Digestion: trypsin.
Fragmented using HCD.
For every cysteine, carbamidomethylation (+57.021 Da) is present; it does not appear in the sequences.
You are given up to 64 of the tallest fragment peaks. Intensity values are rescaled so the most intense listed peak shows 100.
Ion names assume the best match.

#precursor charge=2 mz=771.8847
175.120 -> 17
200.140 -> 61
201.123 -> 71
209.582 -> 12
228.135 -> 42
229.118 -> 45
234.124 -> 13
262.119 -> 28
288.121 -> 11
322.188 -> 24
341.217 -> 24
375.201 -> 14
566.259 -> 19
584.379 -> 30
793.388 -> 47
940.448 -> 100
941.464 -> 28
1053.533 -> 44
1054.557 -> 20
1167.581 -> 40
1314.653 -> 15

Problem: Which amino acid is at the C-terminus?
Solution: Arginine, written R.

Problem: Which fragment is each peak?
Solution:
ion	m/z
y1	175.120
y2	322.188
y4	566.259
y6	793.388
y7	940.448
y8	1053.533
y9	1167.581
y10	1314.653
b2	229.118
a2	201.123
internal NL-CO	200.140
internal NL	228.135
internal FN-CO	234.124
internal FN	262.119
internal LFN	375.201

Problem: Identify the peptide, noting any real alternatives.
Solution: DLFNLFNLDEFR
Conf.: 99%

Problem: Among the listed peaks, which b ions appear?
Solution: b2.

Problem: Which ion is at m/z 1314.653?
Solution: Ion y10 is the peak at m/z 1314.653: the last 10 residues (FNLFNLDEFR), charge 1+.